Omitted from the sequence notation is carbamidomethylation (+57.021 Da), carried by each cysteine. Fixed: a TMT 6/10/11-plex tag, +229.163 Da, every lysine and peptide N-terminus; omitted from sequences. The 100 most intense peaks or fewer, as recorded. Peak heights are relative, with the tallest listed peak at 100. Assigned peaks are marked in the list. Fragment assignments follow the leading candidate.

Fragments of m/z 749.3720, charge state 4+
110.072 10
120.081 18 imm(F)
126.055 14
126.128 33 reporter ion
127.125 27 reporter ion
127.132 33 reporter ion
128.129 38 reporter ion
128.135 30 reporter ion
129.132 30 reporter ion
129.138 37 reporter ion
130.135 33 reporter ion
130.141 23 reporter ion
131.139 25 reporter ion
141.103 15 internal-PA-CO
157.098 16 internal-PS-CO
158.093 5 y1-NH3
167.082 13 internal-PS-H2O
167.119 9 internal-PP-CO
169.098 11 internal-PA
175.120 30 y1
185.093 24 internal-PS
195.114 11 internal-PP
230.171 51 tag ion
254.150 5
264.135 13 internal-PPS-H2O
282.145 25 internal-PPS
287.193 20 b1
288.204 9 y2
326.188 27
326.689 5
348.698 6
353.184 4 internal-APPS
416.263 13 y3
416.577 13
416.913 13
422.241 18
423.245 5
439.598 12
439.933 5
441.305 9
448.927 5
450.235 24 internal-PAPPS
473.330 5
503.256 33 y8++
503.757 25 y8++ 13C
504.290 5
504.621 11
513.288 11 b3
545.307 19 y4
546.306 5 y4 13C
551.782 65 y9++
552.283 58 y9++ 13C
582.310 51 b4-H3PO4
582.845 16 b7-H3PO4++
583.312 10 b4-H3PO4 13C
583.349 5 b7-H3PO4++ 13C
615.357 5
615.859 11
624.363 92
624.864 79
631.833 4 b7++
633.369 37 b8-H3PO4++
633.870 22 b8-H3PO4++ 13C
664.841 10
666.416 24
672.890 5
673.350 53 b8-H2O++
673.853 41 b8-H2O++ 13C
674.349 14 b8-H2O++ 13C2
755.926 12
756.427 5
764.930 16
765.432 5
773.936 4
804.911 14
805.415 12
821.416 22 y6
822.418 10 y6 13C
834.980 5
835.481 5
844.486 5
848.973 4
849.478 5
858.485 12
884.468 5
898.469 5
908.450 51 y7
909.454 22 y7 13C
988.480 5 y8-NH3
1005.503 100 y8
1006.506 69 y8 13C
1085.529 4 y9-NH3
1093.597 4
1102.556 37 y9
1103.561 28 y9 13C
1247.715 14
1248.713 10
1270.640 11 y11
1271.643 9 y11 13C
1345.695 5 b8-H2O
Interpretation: GPES[Phospho]PQKTPPS[Phospho]PAPPSFEEQLR
Conf.: 75%
Alternative assignments: GPES[Phospho]PQKT[Phospho]PPSPAPPSFEEQLR (25%)
The peaks do not settle the modification site.
From protein: Ankyrin repeat domain-containing protein 13D (Ankrd13d, Q6PD24); Organism: Mus musculus

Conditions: Origin (species): Mus musculus. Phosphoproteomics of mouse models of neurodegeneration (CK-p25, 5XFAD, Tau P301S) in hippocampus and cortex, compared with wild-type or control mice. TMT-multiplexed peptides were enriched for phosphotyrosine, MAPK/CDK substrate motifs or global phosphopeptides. Proteins were cut into peptides with trypsin. Acquired with HCD fragmentation.